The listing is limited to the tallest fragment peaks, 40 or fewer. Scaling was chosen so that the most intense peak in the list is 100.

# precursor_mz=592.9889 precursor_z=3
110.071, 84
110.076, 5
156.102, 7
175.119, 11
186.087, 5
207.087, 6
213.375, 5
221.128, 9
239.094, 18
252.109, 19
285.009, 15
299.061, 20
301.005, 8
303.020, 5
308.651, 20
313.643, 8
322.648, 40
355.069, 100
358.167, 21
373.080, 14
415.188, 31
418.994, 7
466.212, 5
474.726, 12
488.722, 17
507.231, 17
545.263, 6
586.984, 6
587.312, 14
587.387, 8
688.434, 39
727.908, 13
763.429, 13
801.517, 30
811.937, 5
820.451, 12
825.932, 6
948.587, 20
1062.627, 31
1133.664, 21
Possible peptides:
1. HNAPSHANFITK[+72.0211]LVR (prob. 0.85)
2. another sequence or form (prob. 0.15)
Mods: lactylation on K12; Chemical formula: C79H125N25O22; Calculated mass: 1775.9431 Da; Mass error: +1.0 ppm
Fragment matches: y1 +R 175.119; y4 +K[+72.0211]LV 587.387; y5 +T 688.434; y6 +I 801.517; y7 +F 948.587; y8 +N 1062.627; y9 +A 1133.664; y12^2 +PSH 727.908; y13^2 +A 763.429; y14^2 +N 820.451; b2 +HN 252.109; b5 +APS 507.231; b6^2 +H 322.648; b7^2 +A 358.167; b8^2 +N 415.188; b9^2 +F 488.722; b10^2 +I 545.263; y14-NH3^2 811.937; b6-H2O^2 313.643; parent-H2O^3 586.984; parent-NH3^3 587.312; int. NA 186.087; immonium H 110.071

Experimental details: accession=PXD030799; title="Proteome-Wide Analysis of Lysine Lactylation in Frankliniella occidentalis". The specimen is from Frankliniella sp. BIOUG14947-G11. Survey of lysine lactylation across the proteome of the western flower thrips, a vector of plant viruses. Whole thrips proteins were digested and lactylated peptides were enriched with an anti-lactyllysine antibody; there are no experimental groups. Peptides were generated by digestion with trypsin. Mass spectrometer Q Exactive HF, fragmentation HCD.